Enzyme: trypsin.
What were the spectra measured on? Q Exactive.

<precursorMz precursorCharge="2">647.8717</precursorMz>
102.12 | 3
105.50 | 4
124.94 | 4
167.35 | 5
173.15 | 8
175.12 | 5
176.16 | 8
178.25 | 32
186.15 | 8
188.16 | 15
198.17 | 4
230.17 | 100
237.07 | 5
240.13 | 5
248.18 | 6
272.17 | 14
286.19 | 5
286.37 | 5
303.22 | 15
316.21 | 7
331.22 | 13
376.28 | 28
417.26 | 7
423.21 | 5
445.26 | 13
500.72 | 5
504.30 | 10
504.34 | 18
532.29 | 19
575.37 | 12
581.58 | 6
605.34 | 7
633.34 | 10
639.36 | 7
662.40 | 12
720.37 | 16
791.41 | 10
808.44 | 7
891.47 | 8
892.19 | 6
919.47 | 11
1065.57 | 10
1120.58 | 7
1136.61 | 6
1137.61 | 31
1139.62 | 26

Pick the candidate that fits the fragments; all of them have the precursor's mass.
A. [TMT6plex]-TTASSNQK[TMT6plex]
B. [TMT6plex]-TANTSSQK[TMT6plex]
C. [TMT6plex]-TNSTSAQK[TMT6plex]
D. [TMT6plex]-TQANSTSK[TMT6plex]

Option: C; peptide: [TMT6plex]-TNSTSAQK[TMT6plex]. Matches (b and y ions) = 5 for A, 5 for B, 11 for C and 3 for D.

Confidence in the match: 0.99
Fragment matches: 230.17 = whole tag | 303.22 = a1 | 331.22 = b1 | 376.28 = y1 | 417.26 = a2 | 445.26 = b2 | 504.30 = a3 | 504.34 = y2 | 532.29 = b3 | 575.37 = y3 | 605.34 = a4 | 633.34 = b4 | 639.36 = precursor-NH3 2+ | 662.40 = y4 | 720.37 = b5 | 791.41 = b6 | 891.47 = a7 | 919.47 = b7